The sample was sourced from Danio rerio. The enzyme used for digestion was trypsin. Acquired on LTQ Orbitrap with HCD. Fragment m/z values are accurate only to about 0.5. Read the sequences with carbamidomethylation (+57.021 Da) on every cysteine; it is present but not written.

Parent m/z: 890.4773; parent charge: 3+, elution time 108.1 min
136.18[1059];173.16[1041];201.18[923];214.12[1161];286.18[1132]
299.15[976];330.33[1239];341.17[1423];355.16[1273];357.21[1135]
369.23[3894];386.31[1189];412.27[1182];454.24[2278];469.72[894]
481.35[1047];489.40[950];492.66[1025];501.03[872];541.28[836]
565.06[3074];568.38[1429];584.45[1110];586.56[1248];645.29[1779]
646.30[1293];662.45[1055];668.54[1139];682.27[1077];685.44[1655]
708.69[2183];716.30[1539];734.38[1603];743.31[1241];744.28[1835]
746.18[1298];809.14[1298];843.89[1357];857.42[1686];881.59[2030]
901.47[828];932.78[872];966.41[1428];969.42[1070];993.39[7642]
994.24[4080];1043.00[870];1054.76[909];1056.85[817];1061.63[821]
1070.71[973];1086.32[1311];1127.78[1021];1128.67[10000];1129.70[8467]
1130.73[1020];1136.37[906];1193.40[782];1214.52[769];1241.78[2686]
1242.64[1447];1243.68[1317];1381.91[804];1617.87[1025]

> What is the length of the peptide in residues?
The peptide has 25 residues.

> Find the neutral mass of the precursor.
2668.410 Da, calculated as (m/z − 1.00728) × 3.

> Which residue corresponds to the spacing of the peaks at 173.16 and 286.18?
The gap amounts to 113.02; the matching residue is leucine or isoleucine (L/I) at residue mass 113.08.

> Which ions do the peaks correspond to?
173.16 -> b2 | 286.18 -> b3 | 369.23 -> y3 | 481.35 -> b5-H2O | 565.06 -> y10^2+ | 568.38 -> b6-H2O | 685.44 -> b7 | 716.30 -> y6-H2O | 734.38 -> y6 | 901.47 -> y8-NH3 or y16^2+ | 993.39 -> y18^2+ | 1043.00 -> y19^2+ | 1086.32 -> y20^2+ | 1128.67 -> y10 | 1129.70 -> y10 isotope | 1214.52 -> b12 | 1241.78 -> y11 | 1242.64 -> y11 isotope

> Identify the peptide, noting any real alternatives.
TAINVSVPSEESDVIPIIAEHVPPR (confident, 99%)

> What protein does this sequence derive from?
Titin isoform X1 (ttn.2, A0AC58GHF7), residues 17967 to 17991.

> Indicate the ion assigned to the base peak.
At m/z 1128.67: y10, corresponding to the last 10 residues (PIIAEHVPPR), charge 1+.

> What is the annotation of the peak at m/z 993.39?
Ion y18^2+ is the peak at m/z 993.39: the last 18 residues (PSEESDVIPIIAEHVPPR), charge 2+.

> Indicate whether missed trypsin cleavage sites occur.
There are none.